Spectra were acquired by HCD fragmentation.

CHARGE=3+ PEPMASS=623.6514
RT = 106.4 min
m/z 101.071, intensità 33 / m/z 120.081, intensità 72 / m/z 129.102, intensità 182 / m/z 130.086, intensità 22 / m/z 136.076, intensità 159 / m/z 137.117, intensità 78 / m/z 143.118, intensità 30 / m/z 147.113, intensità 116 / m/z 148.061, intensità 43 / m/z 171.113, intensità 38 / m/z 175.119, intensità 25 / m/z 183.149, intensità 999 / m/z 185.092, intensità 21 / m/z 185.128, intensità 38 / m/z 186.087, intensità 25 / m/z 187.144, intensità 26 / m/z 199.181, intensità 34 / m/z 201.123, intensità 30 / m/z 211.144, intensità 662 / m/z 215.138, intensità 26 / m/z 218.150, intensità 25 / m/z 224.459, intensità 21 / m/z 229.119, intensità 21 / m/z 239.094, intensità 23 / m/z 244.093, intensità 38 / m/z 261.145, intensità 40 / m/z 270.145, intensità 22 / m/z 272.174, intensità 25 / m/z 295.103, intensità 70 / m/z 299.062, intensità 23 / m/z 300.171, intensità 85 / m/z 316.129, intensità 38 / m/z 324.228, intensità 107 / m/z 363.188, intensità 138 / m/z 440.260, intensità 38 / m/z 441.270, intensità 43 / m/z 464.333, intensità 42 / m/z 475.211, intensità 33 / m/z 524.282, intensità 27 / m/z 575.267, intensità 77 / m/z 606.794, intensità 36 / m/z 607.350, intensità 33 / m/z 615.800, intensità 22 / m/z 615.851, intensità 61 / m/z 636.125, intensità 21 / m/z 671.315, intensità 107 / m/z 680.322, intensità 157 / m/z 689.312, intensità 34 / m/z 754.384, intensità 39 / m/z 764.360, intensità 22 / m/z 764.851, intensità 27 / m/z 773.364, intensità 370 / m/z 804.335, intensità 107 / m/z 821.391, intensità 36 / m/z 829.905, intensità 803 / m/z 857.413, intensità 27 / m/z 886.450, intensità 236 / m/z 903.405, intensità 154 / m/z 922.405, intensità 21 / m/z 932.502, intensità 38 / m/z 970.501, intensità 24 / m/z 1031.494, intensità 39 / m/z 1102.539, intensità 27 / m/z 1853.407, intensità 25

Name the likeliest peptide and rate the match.
PIIWEQAKVDNPDSEK (99%)

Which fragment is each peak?
183.15 a2 | 829.91 y14(2+) | 211.14 b2 | 773.36 y13(2+) | 886.45 y15(2+) | 129.10 y1-H2O | 680.32 y12(2+) | 903.41 y8 | 363.19 y3 | 147.11 y1 | 804.34 y7 | 324.23 b3 | 671.32 y12-H2O(2+) | 300.17 internal-IW | 575.27 y5 | 1031.49 y9 | 316.13 internal-WE | 821.39 y14-NH3(2+) | 606.79 y11-H2O(2+) | 689.31 y6 | 101.07 immonium Q | 1102.54 y10 | 764.85 y13-NH3(2+) | 272.17 internal-IW-CO | 764.36 y13-H2O(2+) | 615.80 y11(2+) | 130.09 y1-NH3

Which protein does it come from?
Nucleoporin p54 (NUP54, Q7Z3B4), residues 306 to 321.

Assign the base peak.
What appears at m/z 183.149 is a2, namely the first 2 residues (PI), charge 1+, minus CO.

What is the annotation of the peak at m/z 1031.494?
m/z 1031.494 is assigned as y9, that is, the last 9 residues (KVDNPDSEK), charge 1+.